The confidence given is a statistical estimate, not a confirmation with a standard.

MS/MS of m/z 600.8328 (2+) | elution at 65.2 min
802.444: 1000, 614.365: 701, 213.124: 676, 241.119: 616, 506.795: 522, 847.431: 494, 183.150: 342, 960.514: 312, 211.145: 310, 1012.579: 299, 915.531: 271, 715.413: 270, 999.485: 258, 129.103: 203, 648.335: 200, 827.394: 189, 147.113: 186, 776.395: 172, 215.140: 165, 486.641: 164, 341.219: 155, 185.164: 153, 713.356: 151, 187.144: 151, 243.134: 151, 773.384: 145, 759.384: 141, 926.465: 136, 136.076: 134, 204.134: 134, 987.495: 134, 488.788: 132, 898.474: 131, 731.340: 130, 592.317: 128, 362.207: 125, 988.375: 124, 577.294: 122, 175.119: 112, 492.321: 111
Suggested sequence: STPLSTPITQR, 99%
Chemical formula: C51H89N15O18 | Calculated mass: 1199.6510 Da | Matched intensity: 33% | Protein's organism: Caenorhabditis elegans
Interpreted peaks: 802.444 y7+, 614.365 y5+, 506.795 y9++, 1012.579 y9+, 915.531 y8+, 715.413 y6+, 592.317 parent-NH3++, 175.119 y1+

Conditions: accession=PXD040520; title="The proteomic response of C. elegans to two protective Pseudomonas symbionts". Sample origin: Caenorhabditis elegans. Protease for the digest: trypsin. Acquisition details: instrument Orbitrap Fusion Lumos, fragmentation HCD.